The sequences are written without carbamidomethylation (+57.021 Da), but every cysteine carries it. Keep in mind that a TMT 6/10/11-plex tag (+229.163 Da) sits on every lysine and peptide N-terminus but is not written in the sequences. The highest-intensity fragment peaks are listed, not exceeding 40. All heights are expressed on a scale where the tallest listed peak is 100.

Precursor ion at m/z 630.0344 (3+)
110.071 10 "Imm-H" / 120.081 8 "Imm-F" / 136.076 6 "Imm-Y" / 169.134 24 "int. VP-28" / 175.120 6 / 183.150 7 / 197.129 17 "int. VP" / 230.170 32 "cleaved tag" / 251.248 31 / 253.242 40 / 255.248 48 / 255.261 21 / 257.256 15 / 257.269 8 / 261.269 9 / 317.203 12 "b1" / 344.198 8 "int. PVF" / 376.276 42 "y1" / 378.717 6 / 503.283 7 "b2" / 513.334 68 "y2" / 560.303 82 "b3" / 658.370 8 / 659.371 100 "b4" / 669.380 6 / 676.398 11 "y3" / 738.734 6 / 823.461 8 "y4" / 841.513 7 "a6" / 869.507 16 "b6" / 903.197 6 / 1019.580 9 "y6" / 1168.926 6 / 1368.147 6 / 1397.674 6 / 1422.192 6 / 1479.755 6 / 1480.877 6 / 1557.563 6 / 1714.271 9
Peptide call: SWGVPIPVFYHK
Match confidence: near certain, 99%
Other contenders: none in contention
Modified residues: only the fixed ones; Theoretical neutral mass: 1887.0813 Da; Explained intensity: 64%; Backbone bonds with an ion: 9 of 11; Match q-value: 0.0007; Neutral mass: 1887.081 Da

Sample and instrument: The sample derives from Cyprinodon variegatus. Proteolysis: trypsin. Data acquired on LTQ Orbitrap Elite.